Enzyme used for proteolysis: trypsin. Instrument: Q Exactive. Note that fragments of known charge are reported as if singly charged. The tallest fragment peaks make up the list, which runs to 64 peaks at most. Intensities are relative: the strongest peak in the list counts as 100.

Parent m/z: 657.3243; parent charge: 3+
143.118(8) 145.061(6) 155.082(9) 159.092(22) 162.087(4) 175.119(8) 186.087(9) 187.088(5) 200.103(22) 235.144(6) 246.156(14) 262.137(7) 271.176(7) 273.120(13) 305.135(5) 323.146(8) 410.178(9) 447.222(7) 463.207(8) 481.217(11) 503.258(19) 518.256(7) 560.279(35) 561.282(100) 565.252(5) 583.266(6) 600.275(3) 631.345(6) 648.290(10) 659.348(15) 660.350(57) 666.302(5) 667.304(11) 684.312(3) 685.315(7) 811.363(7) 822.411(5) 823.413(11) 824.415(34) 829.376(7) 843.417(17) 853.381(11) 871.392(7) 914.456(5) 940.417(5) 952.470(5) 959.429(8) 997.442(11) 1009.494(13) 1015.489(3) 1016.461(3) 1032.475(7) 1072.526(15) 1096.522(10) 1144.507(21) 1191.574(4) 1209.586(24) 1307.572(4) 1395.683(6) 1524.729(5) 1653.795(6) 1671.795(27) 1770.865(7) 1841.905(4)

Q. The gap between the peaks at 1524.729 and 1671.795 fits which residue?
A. For a gap of 147.066, the match is phenylalanine (F), with residue mass 147.068.

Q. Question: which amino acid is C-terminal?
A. Lysine (K)

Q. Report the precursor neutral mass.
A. It comes to 1968.951 Da, via (m/z − 1.00728) × 3.

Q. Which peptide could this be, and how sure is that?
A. GAAVFESVHGTAPDIAGQDK
Chance of being right: 99%

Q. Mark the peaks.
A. 1671.795 y16; 1209.586 y12; 200.103 b3; 843.417 y8; 1072.526 y11; 262.137 y2; 518.256 y5; 1770.865 y17; 447.222 y4; 1395.683 y14; 1653.795 y16-H2O; 631.345 y6; 187.088 y3-NH3^2; 1524.729 y15; 914.456 y9; 1191.574 y12-H2O; 1841.905 y18

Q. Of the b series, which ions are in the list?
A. b3.

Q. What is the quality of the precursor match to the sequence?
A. m/z calculated: 657.3253. Resulting error: -1.5 ppm.